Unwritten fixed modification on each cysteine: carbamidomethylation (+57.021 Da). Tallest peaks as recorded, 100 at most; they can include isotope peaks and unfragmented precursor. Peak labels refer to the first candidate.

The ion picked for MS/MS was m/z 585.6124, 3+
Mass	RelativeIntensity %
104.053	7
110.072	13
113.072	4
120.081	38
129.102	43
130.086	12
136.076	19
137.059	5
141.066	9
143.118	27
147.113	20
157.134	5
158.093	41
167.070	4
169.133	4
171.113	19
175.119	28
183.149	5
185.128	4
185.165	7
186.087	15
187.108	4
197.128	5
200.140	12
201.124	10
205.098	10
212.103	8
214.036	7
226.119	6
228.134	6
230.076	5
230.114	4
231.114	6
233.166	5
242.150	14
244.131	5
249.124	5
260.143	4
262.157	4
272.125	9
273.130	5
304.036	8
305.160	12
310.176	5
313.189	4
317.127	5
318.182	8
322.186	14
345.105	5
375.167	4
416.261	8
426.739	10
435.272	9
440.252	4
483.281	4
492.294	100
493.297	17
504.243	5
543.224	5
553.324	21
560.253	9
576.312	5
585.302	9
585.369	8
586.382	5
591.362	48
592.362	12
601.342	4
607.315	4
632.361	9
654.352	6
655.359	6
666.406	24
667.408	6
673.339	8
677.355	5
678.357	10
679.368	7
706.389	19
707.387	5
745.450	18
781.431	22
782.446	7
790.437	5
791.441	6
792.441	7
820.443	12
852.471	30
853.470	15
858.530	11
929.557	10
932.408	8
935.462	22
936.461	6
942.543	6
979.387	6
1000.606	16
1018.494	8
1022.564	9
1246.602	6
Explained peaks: 175.119 (y1); 322.186 (y2); 435.272 (y3); 492.294 (y4); 591.362 (y5); 706.389 (y6); 935.462 (y8); 186.087 (b2); 317.127 (b3); 560.253 (b5); 673.339 (b6); 305.160 (y2-NH3); 1018.494 (y9-CH4SO); 1246.602 (y11-CH4SO); 543.224 (b5-NH3); 158.093 (a2); 272.125 (DVG internal); 318.182 (GIF internal); 345.105 (DND internal); 375.167 (MKD internal); 104.053 (M immonium); 120.081 (F immonium); 493.297 (y4 iso1); 592.362 (y5 iso1); 707.387 (y6 iso1); 936.461 (y8 iso1)
Best candidate: NAMKDIM[+15.9949]DNDVGIFR
Posterior probability: 0.99
Modifications: oxidation on M7; Calculated monoisotopic mass: 1753.8127 Da; Error: +1.5 ppm; Intensity explained: 40%; Bonds covered: 11 of 14; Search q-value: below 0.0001; Organism: Helicobacter cinaedi; Precursor neutral mass: 1753.815 Da; Stretches of unproven order: N1-A2, K4-D5, D8-N9

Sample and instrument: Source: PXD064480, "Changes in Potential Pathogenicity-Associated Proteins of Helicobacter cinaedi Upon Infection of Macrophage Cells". Species of origin: Helicobacter cinaedi CCUG 18818 = ATCC BAA-847. Recorded for this sample: strain: ATCC BAA-847. The digestion used trypsin. Which instrument? Q Exactive HF.